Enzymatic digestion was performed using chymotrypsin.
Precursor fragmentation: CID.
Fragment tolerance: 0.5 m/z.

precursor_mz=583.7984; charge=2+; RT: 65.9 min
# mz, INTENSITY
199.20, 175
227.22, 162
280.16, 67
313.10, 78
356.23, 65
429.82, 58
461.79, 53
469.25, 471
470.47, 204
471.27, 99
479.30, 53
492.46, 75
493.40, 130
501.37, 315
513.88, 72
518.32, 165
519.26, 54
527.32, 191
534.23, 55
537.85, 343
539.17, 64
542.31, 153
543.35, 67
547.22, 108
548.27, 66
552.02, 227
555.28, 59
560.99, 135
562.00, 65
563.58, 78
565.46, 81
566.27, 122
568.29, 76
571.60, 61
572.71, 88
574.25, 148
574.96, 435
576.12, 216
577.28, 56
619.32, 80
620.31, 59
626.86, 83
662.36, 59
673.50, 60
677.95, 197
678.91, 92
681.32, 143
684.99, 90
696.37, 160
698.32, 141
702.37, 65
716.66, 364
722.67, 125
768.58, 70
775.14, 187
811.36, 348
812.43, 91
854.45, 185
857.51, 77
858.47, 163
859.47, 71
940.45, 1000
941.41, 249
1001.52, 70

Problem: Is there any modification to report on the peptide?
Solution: Yes, list oxidation on M8.

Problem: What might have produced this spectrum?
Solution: {"LLEDNIRM[Oxidation]F": "99%"}

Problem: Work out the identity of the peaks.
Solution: [(199.20, "a2"), (227.22, "b2"), (313.10, "y2"), (356.23, "b3"), (469.25, "y3"), (501.37, "b8²⁺"), (518.32, "y8-H2O²⁺"), (527.32, "y8²⁺"), (568.29, "b5-NH3"), (574.96, "precursor-H2O²⁺"), (681.32, "b6-NH3"), (696.37, "y5"), (698.32, "b6"), (811.36, "y6"), (812.43, "y6 13C"), (854.45, "b7"), (940.45, "y7"), (941.41, "y7 13C"), (1001.52, "b8")]

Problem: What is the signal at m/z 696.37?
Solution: Assignment for m/z 696.37: y5, i.e. the last 5 residues (NIRMF), charge 1+.

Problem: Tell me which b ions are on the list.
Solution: b2, b3, b6, b7 and b8.

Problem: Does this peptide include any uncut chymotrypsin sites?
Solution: Yes: after L1 and L2 (2 in all).

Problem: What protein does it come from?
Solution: Ceruloplasmin (CP, P00450), residues 592 to 600.